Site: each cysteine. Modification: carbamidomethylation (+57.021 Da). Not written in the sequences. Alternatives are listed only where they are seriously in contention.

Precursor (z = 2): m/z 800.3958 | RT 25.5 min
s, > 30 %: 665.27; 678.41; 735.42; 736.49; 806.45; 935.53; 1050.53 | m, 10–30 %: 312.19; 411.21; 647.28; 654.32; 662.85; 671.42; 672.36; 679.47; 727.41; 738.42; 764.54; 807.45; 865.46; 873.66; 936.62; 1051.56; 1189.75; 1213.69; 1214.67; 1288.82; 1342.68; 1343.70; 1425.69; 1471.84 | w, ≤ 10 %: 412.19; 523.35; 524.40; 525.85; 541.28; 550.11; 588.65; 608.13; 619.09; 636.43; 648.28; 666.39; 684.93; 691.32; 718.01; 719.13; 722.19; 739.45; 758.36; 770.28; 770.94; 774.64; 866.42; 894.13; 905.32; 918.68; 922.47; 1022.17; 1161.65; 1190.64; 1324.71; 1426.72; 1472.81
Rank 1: KEEYDEAGPGIVHR
Assignment confidence: confident
Modified residues: none
Elemental formula: C69H106N20O24
Calculated mass: 1598.7689 Da
Bonds covered: 12 of 13
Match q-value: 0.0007
Interpreted peaks: 312.19 -> y2, 411.21 -> y3, 412.19 -> y3 13C, 524.40 -> y4, 525.85 -> y10++, 647.28 -> b5-H2O, 662.85 -> y12-H2O++, 665.27 -> b5, 666.39 -> b5 13C, 678.41 -> y6, 679.47 -> y6 13C, 727.41 -> y13-H2O++, 735.42 -> y7, 806.45 -> y8, 807.45 -> y8 13C, 865.46 -> b7, 866.42 -> b7 13C, 905.32 -> b8-NH3, 922.47 -> b8, 935.53 -> y9, 936.62 -> y9 13C, 1050.53 -> y10, 1051.56 -> y10 13C, 1161.65 -> a11, 1213.69 -> y11, 1214.67 -> y11 13C, 1324.71 -> y12-H2O, 1342.68 -> y12, 1343.70 -> y12 13C, 1425.69 -> b13, 1426.72 -> b13 13C, 1471.84 -> y13, 1472.81 -> y13 13C

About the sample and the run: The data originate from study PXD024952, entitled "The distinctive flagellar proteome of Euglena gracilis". The sample originates from Euglena gracilis. Proteins were proteolysed with trypsin. Which instrument and fragmentation? LTQ Orbitrap Velos and CID. Low-resolution MS/MS; allow 0.5 m/z on fragment masses.